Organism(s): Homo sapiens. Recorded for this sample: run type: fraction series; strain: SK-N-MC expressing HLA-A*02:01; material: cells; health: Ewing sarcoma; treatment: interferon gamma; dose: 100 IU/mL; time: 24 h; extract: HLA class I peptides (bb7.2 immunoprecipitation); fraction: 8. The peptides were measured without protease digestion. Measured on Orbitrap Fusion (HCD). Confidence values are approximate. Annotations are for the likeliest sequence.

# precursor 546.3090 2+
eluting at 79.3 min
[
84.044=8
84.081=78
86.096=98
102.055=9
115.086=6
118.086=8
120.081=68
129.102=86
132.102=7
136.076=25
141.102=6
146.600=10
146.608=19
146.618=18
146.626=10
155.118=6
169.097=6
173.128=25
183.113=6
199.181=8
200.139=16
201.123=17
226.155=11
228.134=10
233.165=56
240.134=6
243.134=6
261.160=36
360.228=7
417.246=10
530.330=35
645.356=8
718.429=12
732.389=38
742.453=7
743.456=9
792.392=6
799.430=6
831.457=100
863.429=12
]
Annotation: y1 +L (132.102), y3 +RE (417.246), y4 +L (530.330), y5 +D (645.356), y6 +S (732.389), b2 +FI (261.160), b3 +V (360.228), y2-H2O (243.134), a2 (233.165), E-H2O immonium (84.044), L/I immonium (86.096), E immonium (102.055), F immonium (120.081)
Ranked matches:
* FIVSDLREL | 99%
Share of listed intensity explained: 42%
Backbone bonds with an ion: 6 of 8
From protein: Calpain-10 (CAPN10, Q9HC96)
Protein positions: 240-248
Taxon: Homo sapiens